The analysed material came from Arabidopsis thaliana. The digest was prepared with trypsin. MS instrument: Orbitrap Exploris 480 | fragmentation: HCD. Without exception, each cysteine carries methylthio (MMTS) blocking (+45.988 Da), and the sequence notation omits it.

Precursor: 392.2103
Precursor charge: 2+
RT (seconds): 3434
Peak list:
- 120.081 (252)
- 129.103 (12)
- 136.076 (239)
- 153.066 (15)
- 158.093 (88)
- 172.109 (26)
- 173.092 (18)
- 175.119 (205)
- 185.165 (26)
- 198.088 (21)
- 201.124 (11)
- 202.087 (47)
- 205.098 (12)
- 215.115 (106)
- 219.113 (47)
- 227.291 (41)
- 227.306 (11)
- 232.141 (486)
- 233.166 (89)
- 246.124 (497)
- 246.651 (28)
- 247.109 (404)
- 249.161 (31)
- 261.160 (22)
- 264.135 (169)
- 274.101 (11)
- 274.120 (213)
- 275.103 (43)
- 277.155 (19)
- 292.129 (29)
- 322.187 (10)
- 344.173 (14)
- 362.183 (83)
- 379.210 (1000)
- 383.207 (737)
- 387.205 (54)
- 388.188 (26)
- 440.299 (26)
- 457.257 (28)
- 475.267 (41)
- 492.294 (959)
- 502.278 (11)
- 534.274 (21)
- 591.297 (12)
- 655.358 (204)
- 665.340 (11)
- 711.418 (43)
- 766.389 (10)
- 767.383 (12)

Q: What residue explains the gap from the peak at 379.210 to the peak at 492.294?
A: The spacing of 113.084 matches leucine or isoleucine (L/I), whose residue mass is 113.084.

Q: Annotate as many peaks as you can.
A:
120.081 imm(F)
136.076 imm(Y)
158.093 y1-NH3
175.119 y1
205.098 internal FG
215.115 y2-NH3
232.141 y2
233.166 internal LF-CO
246.651 y4^2
249.161 internal YL-CO
261.160 internal LF
264.135 a3
274.120 b3-H2O
277.155 internal YL
292.129 b3
362.183 y3-NH3
379.210 y3
383.207 prec-H2O^2
387.205 b4-H2O
475.267 y4-NH3
492.294 y4
534.274 b5-H2O
591.297 b6-H2O
655.358 y5

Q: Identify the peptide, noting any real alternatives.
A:
  GAYLFGR (prob. 99%)

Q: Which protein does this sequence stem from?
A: (thale cress) hypothetical protein (AT9943_LOCUS20782, A0A7G2FCA0), residues 123 to 129; the same sequence is also encoded elsewhere (other genes: 4).

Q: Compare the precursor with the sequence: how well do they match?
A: The expected m/z is 392.2110, making the error -1.9 ppm.

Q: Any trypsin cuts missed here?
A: Zero.

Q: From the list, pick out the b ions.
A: b3.